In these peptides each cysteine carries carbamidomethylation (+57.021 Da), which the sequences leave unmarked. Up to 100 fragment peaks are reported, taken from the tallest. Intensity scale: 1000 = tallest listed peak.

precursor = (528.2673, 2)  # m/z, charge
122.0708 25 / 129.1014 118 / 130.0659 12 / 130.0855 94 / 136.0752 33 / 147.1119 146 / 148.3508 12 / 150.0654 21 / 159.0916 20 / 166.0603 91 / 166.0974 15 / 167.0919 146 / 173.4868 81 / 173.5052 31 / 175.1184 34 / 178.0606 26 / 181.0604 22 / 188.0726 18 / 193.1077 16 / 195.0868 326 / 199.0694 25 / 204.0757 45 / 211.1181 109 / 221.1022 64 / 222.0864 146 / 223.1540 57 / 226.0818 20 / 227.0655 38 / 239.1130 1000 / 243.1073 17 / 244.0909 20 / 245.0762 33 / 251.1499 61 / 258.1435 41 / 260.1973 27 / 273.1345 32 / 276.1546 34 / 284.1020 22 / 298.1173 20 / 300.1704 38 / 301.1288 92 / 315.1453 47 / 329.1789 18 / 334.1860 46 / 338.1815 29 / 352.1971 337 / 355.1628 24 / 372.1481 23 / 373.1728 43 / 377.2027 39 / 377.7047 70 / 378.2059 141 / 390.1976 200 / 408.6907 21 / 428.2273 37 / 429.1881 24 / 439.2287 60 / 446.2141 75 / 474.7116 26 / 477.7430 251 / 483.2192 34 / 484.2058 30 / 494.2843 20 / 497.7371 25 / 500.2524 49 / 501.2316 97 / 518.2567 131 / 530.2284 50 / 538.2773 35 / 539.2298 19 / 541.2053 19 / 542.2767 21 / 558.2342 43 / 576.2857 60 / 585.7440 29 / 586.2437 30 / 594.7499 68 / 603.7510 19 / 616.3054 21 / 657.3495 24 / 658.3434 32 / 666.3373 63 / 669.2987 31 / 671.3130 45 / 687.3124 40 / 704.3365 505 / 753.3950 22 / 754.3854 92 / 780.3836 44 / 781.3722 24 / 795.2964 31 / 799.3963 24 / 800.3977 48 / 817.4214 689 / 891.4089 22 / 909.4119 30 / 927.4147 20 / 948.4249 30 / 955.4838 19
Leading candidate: THIWQNEK
Chance of being right: 0.99
Modified residues: none
Theoretical neutral mass: 1054.5196 Da
Precursor error: +0.4 ppm
Intensity explained: 64%
Bond coverage: 7 of 7
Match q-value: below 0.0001
Protein match: Nitric oxide synthase, inducible (Nos2, P29477)
Neutral mass: 1054.520 Da
Residues whose order the peaks leave open: none
Peak assignments:
y1-H2O 129.1014
y1-NH3 130.0855
y1 147.1119
imm(W) 159.0916
a2 211.1181
b2-H2O 221.1022
int. HI-CO 223.1540
int. NE-H2O 226.0818
b2 239.1130
int. QN 243.1073
int. NE 244.0909
int. HI 251.1499
y2-H2O 258.1435
y2 276.1546
int. IW 300.1704
int. WQ 315.1453
b3-H2O 334.1860
b3 352.1971
int. QNE 372.1481
y3-NH3 373.1728
y3 390.1976
int. IWQ 428.2273
int. WQN 429.1881
b7-H2O++ 446.2141
y7++ 477.7430
y4-H2O 500.2524
y4-NH3 501.2316
y4 518.2567
b4 538.2773
int. WQNE 558.2342
b5 666.3373
y5-NH3 687.3124
y5 704.3365
b6 780.3836
y6-NH3 800.3977
y6 817.4214
b7-H2O 891.4089
b7 909.4119

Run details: Biological source: Mus musculus. Peptides were generated by digestion with trypsin. Spectra were recorded on Orbitrap Fusion Lumos using HCD fragmentation.